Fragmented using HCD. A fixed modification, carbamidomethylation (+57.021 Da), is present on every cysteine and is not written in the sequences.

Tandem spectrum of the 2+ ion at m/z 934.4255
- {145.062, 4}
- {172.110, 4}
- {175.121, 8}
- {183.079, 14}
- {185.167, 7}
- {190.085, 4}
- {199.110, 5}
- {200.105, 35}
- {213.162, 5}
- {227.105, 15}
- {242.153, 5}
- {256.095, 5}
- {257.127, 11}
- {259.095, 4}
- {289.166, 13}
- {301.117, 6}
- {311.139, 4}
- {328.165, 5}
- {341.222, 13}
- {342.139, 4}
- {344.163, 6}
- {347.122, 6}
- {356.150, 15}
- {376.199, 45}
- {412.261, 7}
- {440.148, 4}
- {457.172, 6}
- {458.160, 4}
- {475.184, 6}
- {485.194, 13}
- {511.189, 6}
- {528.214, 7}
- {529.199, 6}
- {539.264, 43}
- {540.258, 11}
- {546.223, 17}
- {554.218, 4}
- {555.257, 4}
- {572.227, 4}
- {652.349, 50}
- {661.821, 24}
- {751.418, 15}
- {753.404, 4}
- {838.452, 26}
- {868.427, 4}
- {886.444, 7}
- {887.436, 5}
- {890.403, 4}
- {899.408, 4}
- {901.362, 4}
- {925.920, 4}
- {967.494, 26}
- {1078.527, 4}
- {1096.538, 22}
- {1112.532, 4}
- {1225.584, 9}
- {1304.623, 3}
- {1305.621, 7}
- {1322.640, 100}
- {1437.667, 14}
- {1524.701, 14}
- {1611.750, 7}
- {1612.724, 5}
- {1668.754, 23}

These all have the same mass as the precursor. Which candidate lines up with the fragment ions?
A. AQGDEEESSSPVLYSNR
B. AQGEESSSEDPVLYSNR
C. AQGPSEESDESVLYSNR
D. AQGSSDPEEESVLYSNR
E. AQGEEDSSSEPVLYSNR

D
Matched b and y ions by option: 9 for A, 9 for B, 12 for C, 20 for D and 9 for E.

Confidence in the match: confident
Fragment ions: y1 = 175.121, y2 = 289.166, y3 = 376.199, y4 = 539.264, y5 = 652.349, y6 = 751.418, y7 = 838.452, y8 = 967.494, y9 = 1096.538, y10 = 1225.584, y11 = 1322.640, y11^2+ = 661.821, y12 = 1437.667, y13 = 1524.701, y15 = 1668.754, b2 = 200.105, b3 = 257.127, b4 = 344.163, b6 = 546.223, b9 = 901.362, y9-H2O = 1078.527, y9-NH3^2+ = 540.258, y11-H2O = 1304.623, y11-NH3 = 1305.621, y16-NH3^2+ = 890.403, b2-NH3 = 183.079, b6-H2O = 528.214, b6-NH3 = 529.199, a2 = 172.110, precursor-NH3^2+ = 925.920, int(GS) = 145.062, int(VL-CO) = 185.167, int(PE-CO) = 199.110, int(VL) = 213.162, int(PE) = 227.105, int(EE) = 259.095, int(GSSD) = 347.122, int(PEE) = 356.150, int(PEEE) = 485.194, int(PEEES) = 572.227